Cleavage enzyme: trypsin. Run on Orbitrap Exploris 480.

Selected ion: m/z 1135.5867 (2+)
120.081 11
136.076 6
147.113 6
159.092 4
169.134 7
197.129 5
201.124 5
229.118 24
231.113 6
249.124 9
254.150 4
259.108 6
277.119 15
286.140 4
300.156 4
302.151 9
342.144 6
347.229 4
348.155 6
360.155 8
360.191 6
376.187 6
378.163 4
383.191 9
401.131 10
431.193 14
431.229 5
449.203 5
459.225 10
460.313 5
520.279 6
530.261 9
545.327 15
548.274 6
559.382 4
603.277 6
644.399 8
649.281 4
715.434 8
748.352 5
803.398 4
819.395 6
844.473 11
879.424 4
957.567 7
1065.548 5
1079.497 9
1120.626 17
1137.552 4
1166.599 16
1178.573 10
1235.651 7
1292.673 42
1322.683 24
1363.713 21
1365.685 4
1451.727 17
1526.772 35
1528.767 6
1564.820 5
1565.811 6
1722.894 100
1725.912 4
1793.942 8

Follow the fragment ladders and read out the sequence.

A neutral mass of 2269.159 Da follows from the precursor at m/z 1135.5867 with charge 2+.

y ions, from the C-terminus, starting at water plus a proton (19.018):
y1 147.113: +128.095 = K
y 545.327: +398.214 = a gap, not read here
y 644.399: +99.072 = V
y 715.434: +71.035 = A
y 844.473: +129.039 = E
y 957.567: +113.094 = L/I
y 1120.626: +163.059 = Y
y 1235.651: +115.025 = D
y 1292.673: +57.022 = G
y 1363.713: +71.040 = A
y 1526.772: +163.059 = Y
y 1722.894: +196.122 = possibly P + V (order not shown)
y 1793.942: +71.048 = A
Remainder from the last y ion to MH+: 476.22 = a gap, not read here

The b series goes from the N-terminus, and its starting value is a proton (1.007):
b2 229.118: +228.111 = possibly D + L/I, or E + V, or M + P (order not shown)
b3 376.187: +147.069 = F
b5 548.274: +172.087 = possibly A + T (order not shown)

The complement of y 1793.942 lies 101.04 from b 376.187: T

From these steps alone: <gap 228.111>FTA<gap 196.122>YAGDYLEAV<gap 398.214>K. L is written for L/I.

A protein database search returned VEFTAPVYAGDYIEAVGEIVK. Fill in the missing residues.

Gap 228.111 -> VE (228.111)
Gap 196.122 -> PV (196.121)
Gap 398.214 -> GEIV (398.217)
The whole peptide comes to 2269.152 Da, against 2269.159 measured.

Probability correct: 0.99
Ions assigned:
147.113 y1
545.327 y5
644.399 y6
715.434 y7
844.473 y8
957.567 y9
1120.626 y10
1235.651 y11
1292.673 y12
1363.713 y13
1526.772 y14
1722.894 y16
1793.942 y17
229.118 b2
376.187 b3
548.274 b5
459.225 b4-H2O
530.261 b5-H2O
201.124 a2
520.279 a5
169.134 internal PV-CO
197.129 internal PV
231.113 internal FT-H2O
249.124 internal FT
259.108 internal EF-H2O
277.119 internal EF
286.140 internal VGE
300.156 internal EAV
360.191 internal PVY
431.229 internal APVY
449.203 internal EFTA
603.277 internal PVYAGD
120.081 imm F
136.076 imm Y